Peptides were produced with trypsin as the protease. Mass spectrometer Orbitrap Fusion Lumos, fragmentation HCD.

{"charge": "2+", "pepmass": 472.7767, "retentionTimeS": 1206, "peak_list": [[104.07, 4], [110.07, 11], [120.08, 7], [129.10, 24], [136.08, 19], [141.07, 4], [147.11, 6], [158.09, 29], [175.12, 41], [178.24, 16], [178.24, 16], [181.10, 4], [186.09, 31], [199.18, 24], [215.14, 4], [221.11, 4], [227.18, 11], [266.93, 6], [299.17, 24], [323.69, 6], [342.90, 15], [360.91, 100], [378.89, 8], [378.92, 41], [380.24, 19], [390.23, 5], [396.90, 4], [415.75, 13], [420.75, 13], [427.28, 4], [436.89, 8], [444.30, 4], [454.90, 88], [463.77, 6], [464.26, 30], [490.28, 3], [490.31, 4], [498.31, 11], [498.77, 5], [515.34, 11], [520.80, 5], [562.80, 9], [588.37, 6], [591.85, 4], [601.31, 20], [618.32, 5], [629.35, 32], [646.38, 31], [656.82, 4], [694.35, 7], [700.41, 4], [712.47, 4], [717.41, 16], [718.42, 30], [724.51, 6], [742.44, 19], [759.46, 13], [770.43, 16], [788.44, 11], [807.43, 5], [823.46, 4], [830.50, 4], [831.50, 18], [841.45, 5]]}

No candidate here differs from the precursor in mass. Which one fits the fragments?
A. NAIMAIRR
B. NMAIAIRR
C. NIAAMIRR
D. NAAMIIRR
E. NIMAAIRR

A fits best.

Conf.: 99%
Labelled peaks: 175.12 y1, 444.30 y3, 515.34 y4, 646.38 y5, 323.69 y5(2+), 759.46 y6, 380.24 y6(2+), 830.50 y7, 415.75 y7(2+), 186.09 b2, 299.17 b3, 770.43 b7, 427.28 y3-NH3, 498.31 y4-NH3, 629.35 y5-NH3, 742.44 y6-NH3, 158.09 a2, 463.77 precursor-H2O(2+), 464.26 precursor-NH3(2+)